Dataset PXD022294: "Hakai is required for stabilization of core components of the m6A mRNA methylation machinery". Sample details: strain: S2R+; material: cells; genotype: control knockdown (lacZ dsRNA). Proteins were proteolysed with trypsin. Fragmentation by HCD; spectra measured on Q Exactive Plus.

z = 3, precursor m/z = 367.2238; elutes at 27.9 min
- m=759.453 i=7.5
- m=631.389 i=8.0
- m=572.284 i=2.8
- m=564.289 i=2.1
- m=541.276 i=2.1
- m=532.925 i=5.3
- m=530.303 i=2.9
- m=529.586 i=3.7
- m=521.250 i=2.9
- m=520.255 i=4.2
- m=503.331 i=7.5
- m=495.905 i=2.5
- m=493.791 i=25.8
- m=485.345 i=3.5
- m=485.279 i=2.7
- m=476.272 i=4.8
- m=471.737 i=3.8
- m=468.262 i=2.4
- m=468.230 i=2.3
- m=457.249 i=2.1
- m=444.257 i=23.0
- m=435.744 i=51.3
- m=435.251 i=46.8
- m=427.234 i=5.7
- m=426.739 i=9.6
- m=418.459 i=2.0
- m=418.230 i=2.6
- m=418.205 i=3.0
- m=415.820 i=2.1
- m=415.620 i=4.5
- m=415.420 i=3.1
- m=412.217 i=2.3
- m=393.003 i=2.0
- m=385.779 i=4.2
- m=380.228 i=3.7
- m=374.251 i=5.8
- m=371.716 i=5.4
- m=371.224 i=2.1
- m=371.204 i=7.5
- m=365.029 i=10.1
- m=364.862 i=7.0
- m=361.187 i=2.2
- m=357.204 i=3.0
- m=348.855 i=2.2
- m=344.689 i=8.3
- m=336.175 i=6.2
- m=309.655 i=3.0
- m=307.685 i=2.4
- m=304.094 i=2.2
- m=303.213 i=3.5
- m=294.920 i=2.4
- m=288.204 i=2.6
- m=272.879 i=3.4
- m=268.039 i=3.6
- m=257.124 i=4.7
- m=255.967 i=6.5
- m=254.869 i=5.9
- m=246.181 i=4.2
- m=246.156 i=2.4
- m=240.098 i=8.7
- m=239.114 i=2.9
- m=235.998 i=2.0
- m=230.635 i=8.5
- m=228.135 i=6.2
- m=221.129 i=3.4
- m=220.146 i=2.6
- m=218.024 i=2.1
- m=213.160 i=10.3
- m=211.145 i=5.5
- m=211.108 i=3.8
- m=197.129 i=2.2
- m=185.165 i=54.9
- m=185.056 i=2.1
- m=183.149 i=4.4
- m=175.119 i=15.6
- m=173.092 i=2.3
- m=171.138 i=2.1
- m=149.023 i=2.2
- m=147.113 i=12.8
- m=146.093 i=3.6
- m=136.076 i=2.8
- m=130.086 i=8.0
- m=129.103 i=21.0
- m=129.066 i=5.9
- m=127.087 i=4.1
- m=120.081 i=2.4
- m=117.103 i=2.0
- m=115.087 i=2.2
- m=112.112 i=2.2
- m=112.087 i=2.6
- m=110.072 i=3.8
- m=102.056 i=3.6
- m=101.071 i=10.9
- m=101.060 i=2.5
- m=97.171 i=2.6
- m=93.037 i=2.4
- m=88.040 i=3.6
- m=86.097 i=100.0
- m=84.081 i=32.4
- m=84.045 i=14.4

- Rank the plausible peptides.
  {"LVQQQSLRK": "99%"}

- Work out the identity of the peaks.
  147.11 = y(1) | 303.21 = y(2) | 503.33 = y(4) | 631.39 = y(5) | 759.45 = y(6) | 380.23 = y(6) 2+ | 444.26 = y(7) 2+ | 493.79 = y(8) 2+ | 213.16 = b(2) | 129.10 = y(1)-H2O | 130.09 = y(1)-NH3 | 307.69 = y(5)-NH3 2+ | 371.22 = y(6)-H2O 2+ | 371.72 = y(6)-NH3 2+ | 435.25 = y(7)-H2O 2+ | 435.74 = y(7)-NH3 2+ | 485.28 = y(8)-NH3 2+ | 185.17 = a(2) | 228.14 = int. VQ | 257.12 = int. QQ | 84.05 = Imm-Q-NH3 | 84.08 = Imm-K-NH3 | 86.10 = Imm-L/I | 101.07 = Imm-Q | 112.09 = Imm-R-NH3